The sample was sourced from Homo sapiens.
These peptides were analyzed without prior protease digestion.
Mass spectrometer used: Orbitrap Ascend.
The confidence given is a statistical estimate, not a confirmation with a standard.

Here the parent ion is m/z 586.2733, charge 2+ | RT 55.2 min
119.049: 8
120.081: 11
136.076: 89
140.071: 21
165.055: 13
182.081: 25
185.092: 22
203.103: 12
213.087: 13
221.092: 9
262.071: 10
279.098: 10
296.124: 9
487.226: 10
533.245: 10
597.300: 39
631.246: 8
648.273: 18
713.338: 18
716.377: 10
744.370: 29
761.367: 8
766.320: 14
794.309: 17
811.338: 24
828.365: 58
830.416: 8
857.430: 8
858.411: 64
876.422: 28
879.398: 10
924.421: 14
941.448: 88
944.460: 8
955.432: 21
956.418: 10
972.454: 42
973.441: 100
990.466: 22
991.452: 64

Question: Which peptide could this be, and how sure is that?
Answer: ETIDRFNNY
Reliability: confident

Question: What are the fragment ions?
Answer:
973.441 b8-NH3
136.076 imm. Y
941.448 y7
858.411 b7-H2O
828.365 y6
972.454 b8-H2O
597.300 b5-H2O
744.370 b6-H2O
876.422 b7
182.081 y1
811.338 y6-NH3
990.466 b8
713.338 y5
924.421 y7-NH3
213.087 b2-H2O
203.103 a2
120.081 imm. F
487.226 b8-NH3²⁺
279.098 y2-NH3
533.245 internal-DRFN
296.124 y2

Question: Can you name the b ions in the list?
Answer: b7 and b8.

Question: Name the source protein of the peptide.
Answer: ERO1-like protein alpha (ERO1A, Q96HE7), residues 51 to 59.

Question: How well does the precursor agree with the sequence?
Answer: Theoretical m/z 586.2726; mass error +1.3 ppm.